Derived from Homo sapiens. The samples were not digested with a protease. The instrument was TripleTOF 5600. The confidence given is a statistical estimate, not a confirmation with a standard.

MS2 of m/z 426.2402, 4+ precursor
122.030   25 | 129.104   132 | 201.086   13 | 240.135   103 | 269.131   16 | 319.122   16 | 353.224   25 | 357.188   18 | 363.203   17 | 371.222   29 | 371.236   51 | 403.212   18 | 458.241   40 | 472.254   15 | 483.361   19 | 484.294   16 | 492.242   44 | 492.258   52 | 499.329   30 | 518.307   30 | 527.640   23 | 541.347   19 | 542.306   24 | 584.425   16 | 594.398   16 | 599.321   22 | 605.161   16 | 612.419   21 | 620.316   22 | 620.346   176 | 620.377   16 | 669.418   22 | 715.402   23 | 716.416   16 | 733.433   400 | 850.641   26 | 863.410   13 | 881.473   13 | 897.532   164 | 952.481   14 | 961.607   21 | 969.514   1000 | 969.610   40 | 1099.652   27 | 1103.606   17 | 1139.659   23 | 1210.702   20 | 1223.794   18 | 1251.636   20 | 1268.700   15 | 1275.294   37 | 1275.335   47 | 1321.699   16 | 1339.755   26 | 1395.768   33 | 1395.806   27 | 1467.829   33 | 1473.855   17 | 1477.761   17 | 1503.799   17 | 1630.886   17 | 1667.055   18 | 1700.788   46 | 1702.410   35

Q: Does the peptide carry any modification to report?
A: No, there is none to report.

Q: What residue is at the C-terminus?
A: Cysteine, written C.

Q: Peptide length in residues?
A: Peptide length = 14 residues.

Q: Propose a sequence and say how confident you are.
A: AEREIVRDIKEKLC
Est. probability: 0.99

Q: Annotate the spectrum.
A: 363.203: y3; 492.242: y4; 620.346: y5; 733.433: y6; 1103.606: y9; 1630.886: y13; 201.086: b2; 357.188: b3; 599.321: b5; 969.514: b8; 1210.702: b10; 1339.755: b11; 1467.829: b12; 527.640: b13^3; 952.481: b8-NH3; 1321.699: b11-H2O